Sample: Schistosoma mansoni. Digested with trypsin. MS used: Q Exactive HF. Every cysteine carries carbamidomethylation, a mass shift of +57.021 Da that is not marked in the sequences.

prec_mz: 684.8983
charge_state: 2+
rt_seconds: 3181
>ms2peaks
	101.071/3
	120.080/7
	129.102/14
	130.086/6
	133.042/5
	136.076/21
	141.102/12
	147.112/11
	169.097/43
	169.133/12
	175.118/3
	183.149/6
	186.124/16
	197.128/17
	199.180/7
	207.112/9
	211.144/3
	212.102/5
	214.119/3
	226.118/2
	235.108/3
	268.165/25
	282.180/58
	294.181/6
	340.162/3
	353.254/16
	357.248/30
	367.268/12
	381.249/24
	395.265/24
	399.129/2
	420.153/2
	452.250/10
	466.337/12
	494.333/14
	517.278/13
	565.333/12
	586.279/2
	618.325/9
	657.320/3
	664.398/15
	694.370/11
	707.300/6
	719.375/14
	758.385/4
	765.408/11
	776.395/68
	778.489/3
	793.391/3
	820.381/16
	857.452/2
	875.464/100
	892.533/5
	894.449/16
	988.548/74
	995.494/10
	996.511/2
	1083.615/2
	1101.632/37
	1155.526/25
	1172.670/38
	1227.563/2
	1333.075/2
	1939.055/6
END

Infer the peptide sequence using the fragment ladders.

Charge 2+ and m/z 684.8983 put the neutral mass of the precursor at 1367.782 Da.

y series, reading in from the C-terminus, initial value water plus a proton (19.018):
y1 147.112: +128.094 = K
y3 357.248: +210.136 = perhaps L/I + P (order unknown)
y4 517.278: +160.030 = C(+57.02)
y5 618.325: +101.047 = T
y6 719.375: +101.050 = T
y7 776.395: +57.020 = G
y8 875.464: +99.069 = V
y9 988.548: +113.084 = L/I
y10 1101.632: +113.084 = L/I
y11 1172.670: +71.038 = A
What is left from the last y ion to MH+: 196.12 = perhaps P + V (order unknown)

b ladder, read from the N-terminal end, beginning with a proton (1.007):
b2 197.128: +196.121 = perhaps P + V (order unknown)
b3 268.165: +71.037 = A
b4 381.249: +113.084 = L/I
b5 494.333: +113.084 = L/I

What the steps support is [gap 196.121]ALLVGTTC[gap 210.136]K; they leave the rest open. Read L as L or I.

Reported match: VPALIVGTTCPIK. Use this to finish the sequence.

196.121: VP, 196.121 by calculation
210.136: PI, 210.137 by calculation
The whole peptide comes to 1367.785 Da, against 1367.782 measured.

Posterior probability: 99%
Ion assignments:
m/z 129.102: y1-H2O
m/z 130.086: y1-NH3
m/z 133.042: imm C(cam)
m/z 141.102: internal PA-CO
m/z 147.112: y1
m/z 169.097: internal PA
m/z 169.133: a2
m/z 183.149: internal PI-CO
m/z 197.128: b2
m/z 211.144: internal PI
m/z 268.165: b3
m/z 282.180: internal PAL
m/z 353.254: a4
m/z 357.248: y3
m/z 381.249: b4
m/z 395.265: internal PALI
m/z 420.153: internal GTTC
m/z 466.337: a5
m/z 494.333: b5
m/z 517.278: y4
m/z 618.325: y5
m/z 719.375: y6
m/z 758.385: y7-H2O
m/z 776.395: y7
m/z 857.452: y8-H2O
m/z 875.464: y8
m/z 988.548: y9
m/z 1083.615: y10-H2O
m/z 1101.632: y10
m/z 1172.670: y11
Probably co-isolated: YANKDDLPNQNIVIGTFK/3 at m/z 684.02, with b2 235.108, y2 294.181, y4 452.250, y5 565.333, y6 664.398, b6 707.300, b7 820.381